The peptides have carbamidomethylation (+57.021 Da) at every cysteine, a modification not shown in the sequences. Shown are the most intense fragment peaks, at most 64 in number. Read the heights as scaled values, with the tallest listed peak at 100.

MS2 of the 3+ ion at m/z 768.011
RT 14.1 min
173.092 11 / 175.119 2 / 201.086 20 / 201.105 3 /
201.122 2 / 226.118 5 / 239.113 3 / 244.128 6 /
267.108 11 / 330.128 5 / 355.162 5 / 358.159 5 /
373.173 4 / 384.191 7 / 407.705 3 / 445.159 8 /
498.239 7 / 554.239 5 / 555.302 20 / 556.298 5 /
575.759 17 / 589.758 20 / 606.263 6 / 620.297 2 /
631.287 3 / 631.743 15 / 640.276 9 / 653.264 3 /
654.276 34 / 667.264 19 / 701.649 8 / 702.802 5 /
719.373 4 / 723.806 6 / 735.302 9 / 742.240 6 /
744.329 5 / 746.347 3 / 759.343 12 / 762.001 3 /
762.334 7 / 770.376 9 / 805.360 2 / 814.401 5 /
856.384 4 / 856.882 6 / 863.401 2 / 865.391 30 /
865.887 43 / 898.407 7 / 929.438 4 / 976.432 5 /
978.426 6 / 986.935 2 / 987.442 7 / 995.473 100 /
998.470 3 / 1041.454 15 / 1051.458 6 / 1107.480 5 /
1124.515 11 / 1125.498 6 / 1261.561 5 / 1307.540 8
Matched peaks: y1 +R at 175.119 | y5 at 555.302 | y7^2 +PD at 384.191 | y8 +M at 898.407 | y9 +P at 995.473 | y9^2 at 498.239 | y10 +E at 1124.515 | y11 +H at 1261.561 | y11^2 at 631.287 | y14^2 +GQA at 759.343 | y16^2 +PD at 865.391 | y17^2 +K at 929.438 | y18^2 +D at 986.935 | y19^2 +E at 1051.458 | y20^3 +E at 744.329 | b2 +AE at 201.086 | b3 +E at 330.128 | b4 +D at 445.159 | b10 at 1041.454 | b11^2 +H at 589.758 | b12 +E at 1307.540 | b12^2 at 654.276 | b13^2 +P at 702.802 | y10-NH3 at 1107.480 | y10-NH3^2 at 554.239 | y16-H2O^2 at 856.384 | y16-NH3^2 at 856.882 | y18-NH3^2 at 978.426 | a2 at 173.092 | parent-H2O^3 at 762.001 | parent-NH3^3 at 762.334 | internal HE-CO at 239.113 | internal DK at 244.128 | internal HE at 267.108 | internal EDK-H2O at 355.162 | internal EDK at 373.173 | internal PDGQAH at 606.263 | y16^2 iso1 at 865.887
ID: AEEDKPDGQAHEPMPDSHVGR (firm, 99%)
Modifications: none | Chemical formula: C94H144N30O36S | Calculated monoisotopic mass: 2301.0080 Da | Intensity explained: 74% | Species: Homo sapiens | Order taken from the database: P6-D7, G8-A10, P15-D16, S17-G20

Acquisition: The sample was obtained from Homo sapiens. MS/MS fragmentation: HCD.